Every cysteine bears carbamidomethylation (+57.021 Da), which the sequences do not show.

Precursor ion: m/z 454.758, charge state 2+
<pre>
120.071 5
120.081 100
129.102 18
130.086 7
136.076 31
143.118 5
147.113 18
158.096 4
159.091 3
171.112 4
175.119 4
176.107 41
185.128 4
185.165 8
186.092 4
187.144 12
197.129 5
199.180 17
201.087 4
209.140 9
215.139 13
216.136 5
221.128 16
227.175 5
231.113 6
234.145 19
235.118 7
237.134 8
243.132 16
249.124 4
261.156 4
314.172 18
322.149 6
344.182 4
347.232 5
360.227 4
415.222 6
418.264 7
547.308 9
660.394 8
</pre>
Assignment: FTLEAISK
How sure: high
Chemical formula: C42H69N9O13 | Monoisotopic mass: 907.5015 Da | Bond coverage: 6 of 7 | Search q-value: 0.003 | Organism: Proteus mirabilis | Observed mass: 907.501 Da
Peak annotations: y1 147.113, y2 234.145, y3 347.232, y4 418.264, y5 547.308, y6 660.394, b2 249.124, y1-18 129.102, y1-17 130.086, y2-18 216.136, b2-18 231.113, a2 221.128, AI internal 185.128, TL-28 internal 187.144, TL-18 internal 197.129, EA internal 201.087, TL internal 215.139, LE internal 243.132, LEA internal 314.172, TLE internal 344.182, TLEA internal 415.222, imm F 120.081

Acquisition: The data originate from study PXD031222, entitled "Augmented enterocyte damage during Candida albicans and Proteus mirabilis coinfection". Species in the dataset: Candida albicans and Proteus mirabilis HI4320. Sample details: strain: HI4320; medium: KBM cell culture medium; treatment: none (unconditioned medium); time: 5 h. Digestion enzyme: trypsin. Acquired on Q Exactive HF.